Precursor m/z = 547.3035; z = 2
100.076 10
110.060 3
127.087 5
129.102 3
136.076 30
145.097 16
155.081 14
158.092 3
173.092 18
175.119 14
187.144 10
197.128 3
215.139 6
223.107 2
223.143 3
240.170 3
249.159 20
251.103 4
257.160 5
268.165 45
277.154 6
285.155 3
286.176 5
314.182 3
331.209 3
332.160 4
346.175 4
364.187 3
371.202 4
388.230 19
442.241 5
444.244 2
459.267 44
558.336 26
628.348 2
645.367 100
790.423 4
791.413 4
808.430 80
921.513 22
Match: ATLYSVAGGVR
Probability: 0.99
Modifications: none
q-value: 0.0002
Measured neutral mass: 1092.592 Da
Residues the ladder does not order: A1-T2, G9-V10
Marked peaks: 175.119: y1 | 331.209: y3 | 388.230: y4 | 459.267: y5 | 558.336: y6 | 645.367: y7 | 808.430: y8 | 921.513: y9 | 173.092: b2 | 286.176: b3 | 158.092: y1-NH3 | 257.160: y2-NH3 | 314.182: y3-NH3 | 371.202: y4-NH3 | 442.241: y5-NH3 | 790.423: y8-H2O | 155.081: b2-H2O | 268.165: b3-H2O | 145.097: a2 | 187.144: int(TL-CO) | 197.128: int(TL-H2O) | 215.139: int(TL) | 223.107: int(YS-CO) | 249.159: int(LY-CO) | 251.103: int(YS) | 277.154: int(LY) | 285.155: int(VAGG) | 346.175: int(LYS-H2O) | 364.187: int(LYS) | 136.076: imm(Y)

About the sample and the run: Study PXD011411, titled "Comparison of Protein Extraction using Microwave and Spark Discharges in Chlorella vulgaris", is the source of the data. Derived from Chlorella vulgaris. Conditions of this sample: material: whole cells; treatment: spark discharge; extract: pellet; time: directly processed. Protein digestion was performed with trypsin. The instrument in this experiment was Q Exactive; ions were fragmented by HCD.